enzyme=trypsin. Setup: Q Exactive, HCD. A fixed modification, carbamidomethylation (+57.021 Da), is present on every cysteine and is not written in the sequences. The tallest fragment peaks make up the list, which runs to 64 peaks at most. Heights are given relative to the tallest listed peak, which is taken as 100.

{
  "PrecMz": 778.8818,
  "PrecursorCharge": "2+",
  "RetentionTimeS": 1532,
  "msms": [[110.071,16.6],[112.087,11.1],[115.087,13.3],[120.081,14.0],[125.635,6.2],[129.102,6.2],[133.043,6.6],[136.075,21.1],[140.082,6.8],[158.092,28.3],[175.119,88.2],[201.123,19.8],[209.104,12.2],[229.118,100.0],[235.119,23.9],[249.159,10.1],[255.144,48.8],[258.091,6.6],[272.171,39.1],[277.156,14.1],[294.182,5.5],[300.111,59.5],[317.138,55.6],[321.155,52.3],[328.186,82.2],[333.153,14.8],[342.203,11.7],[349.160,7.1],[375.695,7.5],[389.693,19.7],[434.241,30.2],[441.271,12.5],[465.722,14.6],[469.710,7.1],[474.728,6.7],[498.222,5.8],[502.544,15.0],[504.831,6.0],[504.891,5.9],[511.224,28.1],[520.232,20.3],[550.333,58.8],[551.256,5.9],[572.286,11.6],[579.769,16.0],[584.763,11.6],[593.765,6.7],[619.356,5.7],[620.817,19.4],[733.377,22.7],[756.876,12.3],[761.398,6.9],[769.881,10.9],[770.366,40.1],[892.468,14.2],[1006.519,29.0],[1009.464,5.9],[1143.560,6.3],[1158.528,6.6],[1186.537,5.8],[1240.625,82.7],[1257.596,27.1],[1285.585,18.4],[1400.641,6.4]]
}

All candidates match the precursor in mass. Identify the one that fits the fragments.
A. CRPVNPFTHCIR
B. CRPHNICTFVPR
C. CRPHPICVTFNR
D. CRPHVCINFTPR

Answer: B, CRPHNICTFVPR.

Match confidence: 99%
Fragment annotation:
175.12 y1
1240.63 y10
300.11 b2-17
317.14 b2
255.14 y2-17
770.37 precursor-17^2+
272.17 y2
1006.52 y8
158.09 y1-17
511.22 b8-18^2+
1257.60 a10
235.12 int PH
520.23 b8^2+
389.69 b6^2+
620.82 y10^2+
1285.59 b10
110.07 H immonium
892.47 y7
120.08 F immonium
584.76 b9-18^2+
572.29 y9^2+
112.09 R-17 immonium
769.88 precursor-18^2+
349.16 int PHN
469.71 b7^2+
593.77 b9^2+
133.04 a1
1158.53 a9
1143.56 y9
551.26 b4
1186.54 b9
619.36 y5